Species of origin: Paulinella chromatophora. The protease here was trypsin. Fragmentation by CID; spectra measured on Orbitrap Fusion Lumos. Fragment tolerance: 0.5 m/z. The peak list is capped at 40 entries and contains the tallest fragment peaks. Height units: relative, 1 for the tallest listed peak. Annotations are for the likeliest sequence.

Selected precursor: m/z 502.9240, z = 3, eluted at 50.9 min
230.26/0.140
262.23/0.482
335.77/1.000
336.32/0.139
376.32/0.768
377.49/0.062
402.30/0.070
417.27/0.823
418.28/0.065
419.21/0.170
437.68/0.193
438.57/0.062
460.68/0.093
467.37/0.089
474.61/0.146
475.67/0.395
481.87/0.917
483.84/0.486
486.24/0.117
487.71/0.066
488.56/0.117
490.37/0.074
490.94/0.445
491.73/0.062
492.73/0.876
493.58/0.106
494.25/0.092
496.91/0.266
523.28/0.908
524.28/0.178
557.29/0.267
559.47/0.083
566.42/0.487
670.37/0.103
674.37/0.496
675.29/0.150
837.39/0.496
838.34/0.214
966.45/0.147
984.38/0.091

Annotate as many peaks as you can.
376.32 -> y1, 523.28 -> y2, 262.23 -> y2^2+, 670.37 -> y3, 335.77 -> y3^2+, 417.27 -> y4^2+, 474.61 -> y5^2+, 559.47 -> b3, 674.37 -> b4, 837.39 -> b5, 419.21 -> b5^2+, 984.38 -> b6, 492.73 -> b6^2+, 566.42 -> b7^2+, 966.45 -> b6-H2O, 483.84 -> b6-H2O^2+, 557.29 -> b7-H2O^2+, 496.91 -> parent-H2O^3+, 377.49 -> y1 iso1, 524.28 -> y2 iso1, 675.29 -> b4 iso1, 838.34 -> b5 iso1

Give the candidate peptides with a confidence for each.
{"[TMT6plex]-DLTDYM[Oxidation]M[Oxidation]K[TMT6plex]": "99%"}

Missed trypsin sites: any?
No, none.

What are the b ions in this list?
b3, b4, b5, b6 and b7.